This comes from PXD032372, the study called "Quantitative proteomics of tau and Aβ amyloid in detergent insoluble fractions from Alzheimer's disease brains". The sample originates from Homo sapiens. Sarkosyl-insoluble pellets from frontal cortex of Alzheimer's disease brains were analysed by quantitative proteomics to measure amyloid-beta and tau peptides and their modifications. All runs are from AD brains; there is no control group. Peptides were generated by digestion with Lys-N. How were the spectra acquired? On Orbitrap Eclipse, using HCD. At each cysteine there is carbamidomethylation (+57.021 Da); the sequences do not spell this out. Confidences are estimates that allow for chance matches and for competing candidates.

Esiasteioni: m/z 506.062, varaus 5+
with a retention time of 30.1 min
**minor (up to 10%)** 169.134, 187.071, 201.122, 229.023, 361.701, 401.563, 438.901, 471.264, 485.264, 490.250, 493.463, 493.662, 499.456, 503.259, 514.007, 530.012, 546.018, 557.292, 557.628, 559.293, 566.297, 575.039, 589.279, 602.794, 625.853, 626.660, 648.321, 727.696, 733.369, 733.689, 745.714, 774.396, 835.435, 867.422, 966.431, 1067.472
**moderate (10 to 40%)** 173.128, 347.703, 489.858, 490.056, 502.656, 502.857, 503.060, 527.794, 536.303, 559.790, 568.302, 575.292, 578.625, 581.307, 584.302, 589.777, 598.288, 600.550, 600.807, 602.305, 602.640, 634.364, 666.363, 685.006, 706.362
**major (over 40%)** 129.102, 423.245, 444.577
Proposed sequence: KTVQQHAGETDPVTTM(+15.99)RAVRRE
Conf.: very likely
Close rivals: none
Mods: oxidation on M16; Elemental formula: C103H176N36O36S; Intensity explained: 49%; Bond coverage: 6 of 21; Protein match: Hydroxyacylglutathione hydrolase, mitochondrial (HAGH, Q16775); Position in protein: 278-299; Precursor neutral mass: 2525.274 Da; Stretches of unproven order: K1-V3, Q4-H6, G8-E9, T10-D11, P12-V13, T14-E22
Fragment matches: 361.70 = b6^2; 444.58 = y11^3; 490.25 = b9^2; 502.66 = parent-NH3^5; 502.86 = parent-NH3^5 isotope; 503.06 = parent-NH3^5 2nd isotope; 503.26 = parent-NH3^5 3rd isotope; 536.30 = y9-CH4SO^2; 559.29 = y9-H2O^2; 559.79 = y9-NH3^2; 568.30 = y9^2; 578.63 = y15^3; 589.28 = b11-H2O^2; 589.78 = b11-NH3^2; 598.29 = b11^2; 602.31 = y16^3; 602.64 = y16^3 isotope; 634.36 = y11-CH4SO^2; 666.36 = y11^2; 733.37 = y19^3; 774.40 = y13^2; 835.44 = y15-CH4SO^2; 867.42 = y15^2